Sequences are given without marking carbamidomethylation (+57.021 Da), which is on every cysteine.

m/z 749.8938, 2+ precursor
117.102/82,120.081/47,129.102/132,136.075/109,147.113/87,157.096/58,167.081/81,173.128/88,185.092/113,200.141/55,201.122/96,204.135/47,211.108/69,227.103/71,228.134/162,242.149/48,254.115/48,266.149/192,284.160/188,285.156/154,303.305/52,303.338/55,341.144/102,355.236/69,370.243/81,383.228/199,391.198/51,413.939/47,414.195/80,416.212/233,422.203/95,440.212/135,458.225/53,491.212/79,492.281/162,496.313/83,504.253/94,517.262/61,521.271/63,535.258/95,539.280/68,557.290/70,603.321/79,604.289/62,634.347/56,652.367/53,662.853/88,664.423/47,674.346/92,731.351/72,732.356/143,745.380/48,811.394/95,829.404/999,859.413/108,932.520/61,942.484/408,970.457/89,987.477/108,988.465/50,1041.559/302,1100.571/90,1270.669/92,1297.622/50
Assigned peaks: 147.113 = y(1) +K | 204.135 = y(2) +G | 416.212 = y(4) +PD | 517.262 = y(5) +T | 732.356 = y(7) +SQ | 829.404 = y(8) +P | 942.484 = y(9) +L | 1041.559 = y(10) +V | 662.853 = y(13)++ +PSV | 458.225 = b(5) | 557.290 = b(6) +V | 129.102 = y(1)-H2O | 811.394 = y(8)-H2O | 254.115 = b(3)-H2O | 341.144 = b(4)-H2O | 440.212 = b(5)-H2O | 539.280 = b(6)-H2O | 652.367 = b(7)-H2O | 157.096 = int SP-CO | 167.081 = int SP-H2O | 185.092 = int SP | 266.149 = int PSV-H2O | 284.160 = int PSV | 383.228 = int PSVV | 414.195 = int PSQT | 496.313 = int PSVVL
Plausible peptides:
1) SSPSVVLPSQTPDGK [99%]
Formula: C64H107N17O24; Calculated mass: 1497.7675 Da; Bond coverage: 9 of 14; Residues the ladder does not order: P3-V5, S9-Q10, P12-D13

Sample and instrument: Cleaved with trypsin. Spectra were acquired by HCD fragmentation.